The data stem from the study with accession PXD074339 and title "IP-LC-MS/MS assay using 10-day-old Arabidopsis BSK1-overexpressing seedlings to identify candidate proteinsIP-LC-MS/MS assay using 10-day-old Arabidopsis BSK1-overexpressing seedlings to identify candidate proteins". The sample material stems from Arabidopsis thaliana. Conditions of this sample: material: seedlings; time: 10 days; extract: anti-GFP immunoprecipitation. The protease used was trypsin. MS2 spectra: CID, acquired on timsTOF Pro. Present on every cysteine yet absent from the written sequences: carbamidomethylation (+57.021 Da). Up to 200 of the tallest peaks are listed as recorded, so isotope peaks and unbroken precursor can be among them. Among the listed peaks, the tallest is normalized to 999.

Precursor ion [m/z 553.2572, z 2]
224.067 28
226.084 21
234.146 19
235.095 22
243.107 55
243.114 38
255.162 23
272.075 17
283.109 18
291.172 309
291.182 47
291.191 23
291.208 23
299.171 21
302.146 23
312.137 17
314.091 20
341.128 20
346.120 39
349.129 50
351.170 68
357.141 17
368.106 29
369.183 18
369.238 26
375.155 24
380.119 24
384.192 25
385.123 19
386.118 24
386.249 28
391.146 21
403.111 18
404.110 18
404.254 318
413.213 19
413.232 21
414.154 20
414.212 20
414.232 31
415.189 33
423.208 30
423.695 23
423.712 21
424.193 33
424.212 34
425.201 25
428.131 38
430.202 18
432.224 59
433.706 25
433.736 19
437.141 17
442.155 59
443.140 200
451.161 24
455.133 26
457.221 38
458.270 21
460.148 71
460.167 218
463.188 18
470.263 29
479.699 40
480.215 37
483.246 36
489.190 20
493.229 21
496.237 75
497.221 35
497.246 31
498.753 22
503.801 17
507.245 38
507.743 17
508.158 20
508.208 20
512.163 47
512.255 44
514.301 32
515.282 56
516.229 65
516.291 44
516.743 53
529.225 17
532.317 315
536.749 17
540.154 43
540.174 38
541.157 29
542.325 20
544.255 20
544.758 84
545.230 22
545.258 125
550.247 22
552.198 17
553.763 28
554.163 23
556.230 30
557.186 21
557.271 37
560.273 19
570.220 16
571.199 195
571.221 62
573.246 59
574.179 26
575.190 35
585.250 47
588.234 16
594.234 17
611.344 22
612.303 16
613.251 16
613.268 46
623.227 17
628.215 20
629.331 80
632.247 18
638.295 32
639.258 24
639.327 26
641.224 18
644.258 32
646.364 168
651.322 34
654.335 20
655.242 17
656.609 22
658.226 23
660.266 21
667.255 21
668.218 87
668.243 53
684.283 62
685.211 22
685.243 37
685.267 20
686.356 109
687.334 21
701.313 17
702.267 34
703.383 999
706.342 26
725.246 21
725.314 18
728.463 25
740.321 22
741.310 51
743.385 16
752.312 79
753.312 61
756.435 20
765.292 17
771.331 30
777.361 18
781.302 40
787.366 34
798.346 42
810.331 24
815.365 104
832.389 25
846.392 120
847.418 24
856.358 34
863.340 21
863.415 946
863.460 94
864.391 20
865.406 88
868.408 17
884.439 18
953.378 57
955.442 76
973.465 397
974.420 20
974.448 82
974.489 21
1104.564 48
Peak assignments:
234.15 y2+ +SK
291.17 y3+ +G
404.25 y4+ +I
532.32 y5+ +Q
646.36 y6+ +N
703.38 y7+ +G
863.42 y8+ +C
496.24 y9++ +Q
243.11 b3+ +GGQ
460.17 b5+ +CG
702.27 b7+ +NQ
815.37 b8+ +I
386.25 y4-H2O+
514.30 y5-H2O+
515.28 y5-NH3+
629.33 y6-NH3+
686.36 y7-NH3+
846.39 y8-NH3+
423.21 y8-H2O++
423.70 y8-NH3++
973.47 y9-H2O+
974.45 y9-NH3+
516.23 y10-NH3++
226.08 b3-NH3+
386.12 b4-NH3+
442.16 b5-H2O+
443.14 b5-NH3+
557.19 b6-NH3+
685.24 b7-NH3+
798.35 b8-NH3+
787.37 a8+
544.26 precursor-H2O++
544.76 precursor-NH3++
243.11 int NQ
346.12 int GQC
423.71 y8-H2O++ 13C
Best candidate: GGQCGNQIGSK - 0.99
Modified residues: only the fixed ones
Chemical formula: C42H72N16O17S
Precursor error: +1.5 ppm
Matched intensity: 53%
Backbone bonds with an ion: 8 of 10
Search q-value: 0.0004
Observed mass: 1104.500 Da
Order taken from the database: S10-K11